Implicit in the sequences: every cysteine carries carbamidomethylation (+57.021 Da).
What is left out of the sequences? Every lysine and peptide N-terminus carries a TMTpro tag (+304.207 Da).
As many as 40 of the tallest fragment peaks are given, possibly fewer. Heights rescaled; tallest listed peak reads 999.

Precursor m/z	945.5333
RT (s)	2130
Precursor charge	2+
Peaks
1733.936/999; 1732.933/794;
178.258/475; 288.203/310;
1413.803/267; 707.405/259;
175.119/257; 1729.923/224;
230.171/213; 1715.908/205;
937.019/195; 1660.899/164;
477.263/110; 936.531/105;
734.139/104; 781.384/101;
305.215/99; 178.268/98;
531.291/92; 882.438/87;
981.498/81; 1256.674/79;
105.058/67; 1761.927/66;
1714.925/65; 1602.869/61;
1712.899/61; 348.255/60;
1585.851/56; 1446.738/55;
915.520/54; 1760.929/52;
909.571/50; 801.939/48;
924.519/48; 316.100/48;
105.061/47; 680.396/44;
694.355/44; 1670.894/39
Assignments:
m/z 175.119: y(1) +R
m/z 288.203: y(2) +L
m/z 531.291: y(5) +GGE
m/z 694.355: y(6) +Y
m/z 781.384: y(7) +S
m/z 882.438: y(8) +T
m/z 981.498: y(9) +V
m/z 1413.803: y(10) +K
m/z 707.405: y(10)^2+
m/z 477.263: b(2) +GD
m/z 909.571: b(3) +K
m/z 680.396: b(7)^2+
m/z 1602.869: b(10) +GGE
m/z 801.939: b(10)^2+
m/z 1585.851: b(10)-NH3
m/z 936.531: parent-H2O^2+
m/z 937.019: parent-NH3^2+
m/z 305.215: cleaved tag
Best hit: GDKVTSYGGELR
Match confidence: confident, 99%
Modified residues: only the fixed ones; Formula: C70[13C]14H138N18[15N]4O26; Cleavages seen: 8 of 11; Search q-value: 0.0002; Protein match: Basement membrane-specific heparan sulfate proteoglycan core protein (Hspg2, Q05793); Location: 999-1010; Measured neutral mass: 1889.052 Da

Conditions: The biological source of the sample is Mus musculus. Enzymatic digestion was performed using trypsin. Instrument = Orbitrap Fusion Lumos; fragmentation = HCD.